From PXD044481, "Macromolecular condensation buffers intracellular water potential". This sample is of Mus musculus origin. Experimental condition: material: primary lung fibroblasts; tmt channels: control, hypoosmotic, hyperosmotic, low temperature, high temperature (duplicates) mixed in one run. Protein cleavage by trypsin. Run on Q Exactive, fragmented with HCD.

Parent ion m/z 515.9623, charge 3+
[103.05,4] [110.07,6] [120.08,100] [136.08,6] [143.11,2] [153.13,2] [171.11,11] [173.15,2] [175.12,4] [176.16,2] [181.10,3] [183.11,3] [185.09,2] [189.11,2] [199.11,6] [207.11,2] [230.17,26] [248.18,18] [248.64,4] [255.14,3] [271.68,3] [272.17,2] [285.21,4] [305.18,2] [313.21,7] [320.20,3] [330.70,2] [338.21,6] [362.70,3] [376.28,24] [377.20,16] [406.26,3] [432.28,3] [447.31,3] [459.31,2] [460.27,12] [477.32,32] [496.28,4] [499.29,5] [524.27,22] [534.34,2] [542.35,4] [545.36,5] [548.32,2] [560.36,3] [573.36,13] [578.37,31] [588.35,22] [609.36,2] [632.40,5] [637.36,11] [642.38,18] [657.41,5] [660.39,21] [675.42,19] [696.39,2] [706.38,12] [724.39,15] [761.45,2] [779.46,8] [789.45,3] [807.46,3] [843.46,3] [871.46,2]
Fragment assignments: 376.28 = y1 | 477.32 = y2 | 578.37 = y3 | 675.42 = y4 | 338.21 = y4²⁺ | 377.20 = b1 | 524.27 = b2 | 637.36 = b3 | 724.39 = b4 | 871.46 = b5 | 459.31 = y2-H2O | 560.36 = y3-H2O | 657.41 = y4-H2O | 460.27 = b2-CH4SO | 573.36 = b3-CH4SO | 660.39 = b4-CH4SO | 706.38 = b4-H2O | 807.46 = b5-CH4SO | 496.28 = a2 | 609.36 = a3 | 696.39 = a4 | 843.46 = a5 | 171.11 = int(PT-CO) | 181.10 = int(PT-H2O) | 199.11 = int(PT) | 120.08 = imm(F) | 230.17 = cleaved tag
Peptide candidates:
  [TMT6plex]-M[Oxidation]FLSFPTTK[TMT6plex] (0.99)
Mass error: -1.8 ppm
Cleavages seen: 8 of 8
From protein: Hemoglobin subunit alpha (HBA, P01966)
Residues: 33-41
Protein's organism: Bos taurus
Measured neutral mass: 1544.865 Da